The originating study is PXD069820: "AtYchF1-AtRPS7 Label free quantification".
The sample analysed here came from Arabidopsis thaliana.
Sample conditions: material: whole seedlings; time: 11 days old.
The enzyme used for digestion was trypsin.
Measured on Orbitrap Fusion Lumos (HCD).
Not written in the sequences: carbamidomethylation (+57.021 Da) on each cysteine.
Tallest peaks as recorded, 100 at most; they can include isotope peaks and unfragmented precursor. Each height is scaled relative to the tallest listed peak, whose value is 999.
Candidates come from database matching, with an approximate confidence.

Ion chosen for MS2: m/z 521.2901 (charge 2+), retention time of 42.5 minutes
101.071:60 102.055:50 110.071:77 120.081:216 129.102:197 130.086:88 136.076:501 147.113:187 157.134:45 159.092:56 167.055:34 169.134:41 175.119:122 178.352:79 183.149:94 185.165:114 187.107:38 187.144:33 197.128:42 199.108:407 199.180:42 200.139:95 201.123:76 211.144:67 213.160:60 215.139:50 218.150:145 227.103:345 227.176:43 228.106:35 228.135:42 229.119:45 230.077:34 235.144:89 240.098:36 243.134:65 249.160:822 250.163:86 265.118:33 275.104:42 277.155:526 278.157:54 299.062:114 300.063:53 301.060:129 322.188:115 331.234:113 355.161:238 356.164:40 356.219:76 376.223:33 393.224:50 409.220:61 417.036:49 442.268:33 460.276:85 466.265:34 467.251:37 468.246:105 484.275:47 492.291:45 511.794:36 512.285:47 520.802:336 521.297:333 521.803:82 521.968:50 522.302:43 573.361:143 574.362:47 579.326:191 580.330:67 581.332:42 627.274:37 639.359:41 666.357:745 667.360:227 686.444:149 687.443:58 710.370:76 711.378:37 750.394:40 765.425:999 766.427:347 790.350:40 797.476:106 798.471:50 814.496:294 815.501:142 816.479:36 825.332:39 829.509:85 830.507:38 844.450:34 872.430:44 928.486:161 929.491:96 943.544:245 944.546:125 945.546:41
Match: LYVSGLSFR
Chance of being right: 99%
Mods: none
Chemical formula: C49H76N12O13
Precursor mass error: +0.2 ppm
Explained intensity: 45%
Cleavages seen: 7 of 8
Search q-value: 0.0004
Observed mass: 1040.566 Da
Order not fixed by the main ion series: G5-L6
Fragment assignments:
120.081,immonium F
136.076,immonium Y
175.119,y(1)
187.107,int VS
201.123,int LS
249.160,a(2)
250.163,a(2) M+1
277.155,b(2)
278.157,b(2) M+1
322.188,y(2)
376.223,b(3)
409.220,y(3)
512.285,parent-H2O++
579.326,y(5)
580.330,y(5) M+1
581.332,y(5) M+2
666.357,y(6)
667.360,y(6) M+1
765.425,y(7)
766.427,y(7) M+1
928.486,y(8)
929.491,y(8) M+1